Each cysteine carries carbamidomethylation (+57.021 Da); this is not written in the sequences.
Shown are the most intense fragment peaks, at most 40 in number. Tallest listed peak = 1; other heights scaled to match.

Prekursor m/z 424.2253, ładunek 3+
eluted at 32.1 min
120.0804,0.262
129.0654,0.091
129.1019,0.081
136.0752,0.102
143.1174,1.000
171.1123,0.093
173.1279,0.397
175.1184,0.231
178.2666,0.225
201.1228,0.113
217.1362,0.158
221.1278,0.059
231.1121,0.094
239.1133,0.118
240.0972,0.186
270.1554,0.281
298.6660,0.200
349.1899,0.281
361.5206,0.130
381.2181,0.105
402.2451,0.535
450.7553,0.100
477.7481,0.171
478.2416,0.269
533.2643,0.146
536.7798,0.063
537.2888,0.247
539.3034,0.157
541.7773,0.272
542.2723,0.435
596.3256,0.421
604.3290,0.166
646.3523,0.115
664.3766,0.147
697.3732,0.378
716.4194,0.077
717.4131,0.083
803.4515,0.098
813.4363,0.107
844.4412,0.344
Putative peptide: GLQQFTGHGGLR
Confidence: near certain
Chemical formula: C55H87N19O16
Precursor error: -2.9 ppm
Explained intensity: 62%
Backbone bonds with an ion: 7 of 11
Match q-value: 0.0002
Protein: NADH dehydrogenase [ubiquinone] 1 alpha subcomplex subunit 12 (NDUFA12, A0A096N2Y0)
Location: 10-21
Observed mass: 1269.654 Da
Order not fixed by the main ion series: G1-L2, G9-L11
Ion assignments: a2 = 143.1174 | y4 = 402.2451 | y10-NH3²⁺ = 542.2723 | y6 = 596.3256 | y7 = 697.3732 | y8 = 844.4412 | y5²⁺ = 270.1554 | y7²⁺ = 349.1899 | y10-H2O²⁺ = 541.7773 | y9-NH3²⁺ = 478.2416 | imm(F) = 120.0804 | y1 = 175.1184 | y6²⁺ = 298.6660 | y9-H2O²⁺ = 477.7481 | y5 = 539.3034 | b2 = 171.1123

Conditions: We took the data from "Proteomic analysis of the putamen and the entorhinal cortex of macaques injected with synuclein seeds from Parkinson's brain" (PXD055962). Experimental condition: organism: Papio (baboon). Protein digestion was performed with trypsin. These are HCD spectra acquired on Orbitrap Fusion Lumos.